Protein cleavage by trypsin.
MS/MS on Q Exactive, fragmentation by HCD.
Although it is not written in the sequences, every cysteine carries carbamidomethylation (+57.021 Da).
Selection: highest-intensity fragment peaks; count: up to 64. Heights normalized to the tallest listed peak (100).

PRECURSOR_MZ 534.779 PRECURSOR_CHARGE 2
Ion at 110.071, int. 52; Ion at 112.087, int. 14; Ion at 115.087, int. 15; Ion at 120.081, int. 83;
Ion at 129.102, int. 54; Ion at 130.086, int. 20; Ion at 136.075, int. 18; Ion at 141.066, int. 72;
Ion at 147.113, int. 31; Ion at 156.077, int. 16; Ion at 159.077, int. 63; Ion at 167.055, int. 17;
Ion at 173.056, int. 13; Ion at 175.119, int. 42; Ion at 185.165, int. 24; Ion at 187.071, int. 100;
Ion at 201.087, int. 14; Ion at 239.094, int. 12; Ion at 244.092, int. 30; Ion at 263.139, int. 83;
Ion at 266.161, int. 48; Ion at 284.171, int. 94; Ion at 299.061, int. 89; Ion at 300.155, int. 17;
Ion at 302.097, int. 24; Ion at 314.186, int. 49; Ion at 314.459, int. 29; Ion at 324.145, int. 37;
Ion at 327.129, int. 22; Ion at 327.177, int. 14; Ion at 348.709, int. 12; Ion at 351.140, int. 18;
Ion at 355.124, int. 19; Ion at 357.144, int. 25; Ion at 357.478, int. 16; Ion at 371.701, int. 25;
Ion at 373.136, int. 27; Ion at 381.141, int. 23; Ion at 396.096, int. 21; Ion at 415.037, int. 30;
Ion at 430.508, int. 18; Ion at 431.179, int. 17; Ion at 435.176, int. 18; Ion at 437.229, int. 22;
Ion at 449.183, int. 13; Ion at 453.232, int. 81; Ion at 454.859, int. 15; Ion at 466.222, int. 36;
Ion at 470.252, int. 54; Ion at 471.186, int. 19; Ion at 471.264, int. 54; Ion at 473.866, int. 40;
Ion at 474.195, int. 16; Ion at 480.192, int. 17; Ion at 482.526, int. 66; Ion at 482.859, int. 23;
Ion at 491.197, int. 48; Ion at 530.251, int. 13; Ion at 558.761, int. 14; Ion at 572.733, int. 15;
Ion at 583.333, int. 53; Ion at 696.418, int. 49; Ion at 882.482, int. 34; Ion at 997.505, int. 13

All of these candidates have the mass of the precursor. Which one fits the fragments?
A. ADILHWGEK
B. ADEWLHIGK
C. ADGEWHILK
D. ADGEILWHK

The answer is D.

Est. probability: 0.99
Fragment ions: 187.071 b2 | 284.171 y2 | 159.077 a2 | 470.252 y3 | 129.102 y1-H2O | 583.333 y4 | 110.071 imm(H) | 696.418 y5 | 266.161 y2-H2O | 882.482 y7 | 147.113 y1 | 244.092 b3 | 373.136 b4 | 302.097 internal DGE | 437.229 internal LWH | 130.086 y1-NH3 | 355.124 b4-H2O | 300.155 internal GEI | 997.505 y8 | 348.709 y5²⁺